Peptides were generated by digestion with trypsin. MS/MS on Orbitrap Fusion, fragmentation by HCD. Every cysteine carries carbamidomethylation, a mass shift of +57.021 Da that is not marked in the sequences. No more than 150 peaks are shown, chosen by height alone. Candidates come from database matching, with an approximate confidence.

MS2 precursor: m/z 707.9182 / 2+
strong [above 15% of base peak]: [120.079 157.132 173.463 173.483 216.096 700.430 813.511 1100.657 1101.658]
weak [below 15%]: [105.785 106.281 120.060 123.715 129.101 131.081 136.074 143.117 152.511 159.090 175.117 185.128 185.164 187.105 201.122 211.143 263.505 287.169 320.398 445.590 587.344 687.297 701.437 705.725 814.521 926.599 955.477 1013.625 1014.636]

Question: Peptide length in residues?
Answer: The peptide has 14 residues.

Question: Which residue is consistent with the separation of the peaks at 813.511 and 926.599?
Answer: The distance between the peaks is 113.088, which fits the residue mass of leucine or isoleucine (L/I), 113.084.

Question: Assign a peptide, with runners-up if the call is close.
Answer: SAGVSSLILVALER
Reliability: 0.99
Alternatives: none

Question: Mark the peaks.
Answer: 1100.657 (y10) | 1101.658 (y10 13C) | 216.096 (b3) | 813.511 (y7) | 700.430 (y6) | 926.599 (y8) | 1013.625 (y9) | 814.521 (y7 13C) | 175.117 (y1) | 587.344 (y5) | 1014.636 (y9 13C) | 701.437 (y6 13C) | 131.081 (a2)